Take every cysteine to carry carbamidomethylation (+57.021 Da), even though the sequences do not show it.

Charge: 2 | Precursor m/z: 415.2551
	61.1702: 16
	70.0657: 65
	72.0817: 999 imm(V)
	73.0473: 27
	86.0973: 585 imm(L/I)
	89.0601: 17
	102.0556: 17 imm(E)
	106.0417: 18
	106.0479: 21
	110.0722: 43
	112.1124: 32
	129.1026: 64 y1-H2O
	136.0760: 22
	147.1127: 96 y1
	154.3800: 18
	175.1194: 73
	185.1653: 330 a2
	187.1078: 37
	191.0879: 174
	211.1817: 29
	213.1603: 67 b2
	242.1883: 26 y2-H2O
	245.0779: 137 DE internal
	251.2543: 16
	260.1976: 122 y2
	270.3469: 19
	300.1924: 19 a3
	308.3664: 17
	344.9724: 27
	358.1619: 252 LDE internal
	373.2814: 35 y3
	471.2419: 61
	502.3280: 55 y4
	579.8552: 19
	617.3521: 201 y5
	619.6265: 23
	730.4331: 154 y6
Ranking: {"VLDELLK": "firm"}
PTMs: none
Theoretical neutral mass: 828.4957 Da
Backbone bonds with an ion: 6 of 6
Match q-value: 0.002
Protein match: Trigger factor (tig, A0ABY3ZBJ6)
Order not shown by the fragments: none

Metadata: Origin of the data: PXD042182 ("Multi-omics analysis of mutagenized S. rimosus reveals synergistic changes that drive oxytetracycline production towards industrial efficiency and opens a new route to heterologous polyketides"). organism=Streptomyces rimosus subsp. rimosus. Experimental condition: material: cells. The protease used was trypsin. MS/MS acquired on Q Exactive HF. The peak lists were processed by MaxQuant, which moves fragments of known charge to their 1+ m/z.